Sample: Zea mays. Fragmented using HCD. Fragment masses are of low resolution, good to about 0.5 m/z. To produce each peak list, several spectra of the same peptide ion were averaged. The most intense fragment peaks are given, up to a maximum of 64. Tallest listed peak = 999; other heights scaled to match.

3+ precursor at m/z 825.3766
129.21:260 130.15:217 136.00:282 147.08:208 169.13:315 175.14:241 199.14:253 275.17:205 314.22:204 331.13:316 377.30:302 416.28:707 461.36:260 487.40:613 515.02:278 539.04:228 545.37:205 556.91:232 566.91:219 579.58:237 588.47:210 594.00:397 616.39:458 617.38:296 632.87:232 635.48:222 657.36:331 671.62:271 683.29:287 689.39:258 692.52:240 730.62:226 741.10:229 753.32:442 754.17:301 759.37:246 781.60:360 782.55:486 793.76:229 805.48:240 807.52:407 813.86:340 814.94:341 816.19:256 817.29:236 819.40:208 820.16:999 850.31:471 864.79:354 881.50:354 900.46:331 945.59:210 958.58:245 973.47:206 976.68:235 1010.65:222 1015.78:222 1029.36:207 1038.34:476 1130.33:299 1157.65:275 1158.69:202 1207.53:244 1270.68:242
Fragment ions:
y1 +R	175.14
y4 +PGS	416.28
y5 +A	487.40
y6 +E	616.39
y7 +H	753.32
y7 2+	377.30
y8 +Q	881.50
y9 +E	1010.65
y10 +F	1157.65
y10 2+	579.58
y11 +I	1270.68
y13 2+ +YQ	781.60
y14 2+ +H	850.31
y15 2+ +T	900.46
y17 2+ +C(+57.02)D	1038.34
y17 3+	692.52
y19 2+ +AL	1130.33
b9 2+	539.04
b2-NH3	199.14
b6-H2O	657.36
b7-NH3	759.37
b10-H2O 2+	594.00
precursor-H2O 3+	819.40
immonium Y	136.00
y10 13C	1158.69
Best candidate: QSALC(+57.02)DTHYQIFEQHEAPGSR
Estimated confidence: confident, 99%
Elemental formula: C105H156N32O36S
Bond coverage: 15 of 20
Residues whose order the peaks leave open: Q1-S2, A3-L4, C5-D6, P18-S20